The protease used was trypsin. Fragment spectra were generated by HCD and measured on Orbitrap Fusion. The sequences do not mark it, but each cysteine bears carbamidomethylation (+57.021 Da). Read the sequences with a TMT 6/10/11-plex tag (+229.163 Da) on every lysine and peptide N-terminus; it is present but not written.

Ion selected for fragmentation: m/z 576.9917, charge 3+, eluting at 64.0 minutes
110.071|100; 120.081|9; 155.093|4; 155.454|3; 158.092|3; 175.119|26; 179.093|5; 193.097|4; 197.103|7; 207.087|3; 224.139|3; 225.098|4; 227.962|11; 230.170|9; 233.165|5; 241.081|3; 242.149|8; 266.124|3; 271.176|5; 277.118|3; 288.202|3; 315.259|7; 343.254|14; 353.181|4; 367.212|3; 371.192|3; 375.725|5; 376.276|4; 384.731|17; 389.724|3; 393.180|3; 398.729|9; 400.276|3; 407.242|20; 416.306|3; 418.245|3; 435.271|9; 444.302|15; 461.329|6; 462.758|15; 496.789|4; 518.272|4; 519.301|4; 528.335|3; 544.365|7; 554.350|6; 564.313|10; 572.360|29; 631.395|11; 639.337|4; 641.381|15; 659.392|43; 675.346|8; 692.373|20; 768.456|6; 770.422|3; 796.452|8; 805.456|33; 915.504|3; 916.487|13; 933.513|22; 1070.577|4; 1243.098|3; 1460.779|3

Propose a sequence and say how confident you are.
LTQSHQLQEFLR
Conf.: very high, 99%
Could also be: n/a

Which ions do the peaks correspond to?
110.071 (H immonium) | 659.392 (b4) | 805.456 (y6) | 572.360 (b3) | 175.119 (y1) | 933.513 (y7) | 692.373 (y5) | 462.758 (b6²⁺) | 444.302 (b2) | 641.381 (b4-H2O) | 343.254 (b1) | 916.487 (y7-NH3) | 631.395 (a4) | 564.313 (y4) | 435.271 (y3) | 120.081 (F immonium) | 230.170 (whole tag) | 398.729 (b5²⁺) | 675.346 (y5-NH3) | 796.452 (b5) | 242.149 (QL internal) | 197.103 (SH-CO internal) | 315.259 (a1) | 544.365 (a3) | 554.350 (b3-H2O) | 768.456 (a5) | 271.176 (y2-NH3) | 225.098 (SH internal) | 639.337 (b9-NH3²⁺) | 353.181 (LQE-H2O internal) | 519.301 (b7²⁺) | 1070.577 (y8) | 207.087 (SH-H2O internal) | 389.724 (b5-H2O²⁺) | 915.504 (y7-H2O) | 371.192 (LQE internal) | 158.092 (y1-NH3) | 288.202 (y2) | 277.118 (EF internal) | 418.245 (y3-NH3) | 416.306 (a2) | 266.124 (HQ internal)